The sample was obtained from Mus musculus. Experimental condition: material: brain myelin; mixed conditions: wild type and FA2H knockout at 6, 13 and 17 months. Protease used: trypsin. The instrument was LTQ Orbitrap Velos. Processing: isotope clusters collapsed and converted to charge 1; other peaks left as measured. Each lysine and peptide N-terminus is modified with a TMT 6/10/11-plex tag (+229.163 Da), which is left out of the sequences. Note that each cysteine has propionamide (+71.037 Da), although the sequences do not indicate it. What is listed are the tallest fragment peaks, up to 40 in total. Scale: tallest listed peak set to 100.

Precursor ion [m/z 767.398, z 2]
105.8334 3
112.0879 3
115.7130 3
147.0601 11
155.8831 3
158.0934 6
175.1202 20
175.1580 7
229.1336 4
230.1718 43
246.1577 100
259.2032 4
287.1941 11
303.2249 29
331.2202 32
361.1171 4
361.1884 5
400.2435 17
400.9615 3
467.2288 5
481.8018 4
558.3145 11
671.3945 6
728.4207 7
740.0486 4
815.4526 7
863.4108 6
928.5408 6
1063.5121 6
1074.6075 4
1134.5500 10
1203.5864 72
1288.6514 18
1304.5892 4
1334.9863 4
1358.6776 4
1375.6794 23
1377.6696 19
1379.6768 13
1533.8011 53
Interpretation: TS(-18.01)ASIGSLCADAR
P(correct): 0.90
Modified residues: dehydration on S2; Explained intensity: 75%; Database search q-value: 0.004; Protein's organism: Mus musculus; Observed mass: 1532.781 Da
Annotated peaks: immonium R-NH3 (112.0879), y(1)-NH3 (158.0934), y(1) (175.1202), y(2)-NH3 (229.1336), tag ion (230.1718), y(2) (246.1577), a(1) (303.2249), b(1) (331.2202), y(3) (361.1884), b(2) (400.2435), b(4) (558.3145), b(5) (671.3945), b(6) (728.4207), b(7) (815.4526), y(8) (863.4108), b(8) (928.5408), y(12) (1203.5864), b(11) (1288.6514), precursor (1533.8011)